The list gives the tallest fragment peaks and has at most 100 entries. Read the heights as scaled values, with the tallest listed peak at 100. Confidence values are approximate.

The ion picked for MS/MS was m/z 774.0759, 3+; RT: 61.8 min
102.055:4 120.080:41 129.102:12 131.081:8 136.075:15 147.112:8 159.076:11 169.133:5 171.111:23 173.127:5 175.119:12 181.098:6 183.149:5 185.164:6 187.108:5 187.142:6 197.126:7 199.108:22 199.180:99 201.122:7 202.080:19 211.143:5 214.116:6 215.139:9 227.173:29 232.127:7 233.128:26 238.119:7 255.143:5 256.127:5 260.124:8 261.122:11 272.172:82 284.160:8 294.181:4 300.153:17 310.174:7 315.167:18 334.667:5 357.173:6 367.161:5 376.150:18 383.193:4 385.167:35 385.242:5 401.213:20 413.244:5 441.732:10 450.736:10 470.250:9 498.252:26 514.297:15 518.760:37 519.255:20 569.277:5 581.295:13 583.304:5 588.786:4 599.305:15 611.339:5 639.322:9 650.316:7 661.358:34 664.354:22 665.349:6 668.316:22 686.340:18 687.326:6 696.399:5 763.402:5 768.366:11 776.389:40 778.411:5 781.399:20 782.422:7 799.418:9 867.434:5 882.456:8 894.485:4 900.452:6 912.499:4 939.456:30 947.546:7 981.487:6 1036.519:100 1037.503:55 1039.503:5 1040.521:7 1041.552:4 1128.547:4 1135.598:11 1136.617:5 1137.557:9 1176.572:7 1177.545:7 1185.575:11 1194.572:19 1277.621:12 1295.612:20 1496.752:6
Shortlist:
- LIPTGEITSITGTPYDFLEPR (99%)
Precursor mass error: +2.6 ppm
Bond coverage: 14 of 20
Source protein: Aldose 1-epimerase (T23J7.130, Q9STT3)
Taxon: Arabidopsis thaliana
Peak assignments: imm(E) = 102.055, imm(F) = 120.080, internal TG-CO = 131.081, imm(Y) = 136.075, internal TG = 159.076, internal PT-CO = 171.111, internal SI-CO = 173.127, y1 = 175.119, internal PT-H2O = 181.098, internal IP-CO = 183.149, internal IT-CO = 187.142, internal IT-H2O = 197.126, internal PT = 199.108, a2 = 199.180, internal SI = 201.122, internal IP = 211.143, internal IT = 215.139, b2 = 227.173, internal PY-CO = 233.128, internal PTG-H2O = 238.119, y2-NH3 = 255.143, internal PTG = 256.127, internal TGT = 260.124, internal PY = 261.122, y2 = 272.172, internal GEI = 300.153, internal TGTP = 357.173, internal PYD = 376.150, internal PTGE = 385.167, y3 = 401.213, internal PTGEI = 498.252, y4 = 514.297, y8^2+ = 518.760, y9^2+ = 569.277, y10-H2O^2+ = 588.786, internal PTGEIT = 599.305, b6 = 611.339, y11-H2O^2+ = 639.322, y5 = 661.358, y6 = 776.389, b9-H2O = 894.485, b9 = 912.499, y7 = 939.456, y8 = 1036.519, y9 = 1137.557, y10-H2O = 1176.572, y10-NH3 = 1177.545, y10 = 1194.572, y11-H2O = 1277.621, y11 = 1295.612

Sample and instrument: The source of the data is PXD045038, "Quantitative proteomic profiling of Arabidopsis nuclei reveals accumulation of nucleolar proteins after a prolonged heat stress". The material is from Arabidopsis thaliana. Recorded for this sample: strain: Col-0; material: seedling nuclei; time: 15-day-old seedlings; medium: MS medium with 1% sucrose; extract: nuclear protein extract. The protein sample was treated with trypsin for digestion. The instrument used was Q Exactive Plus.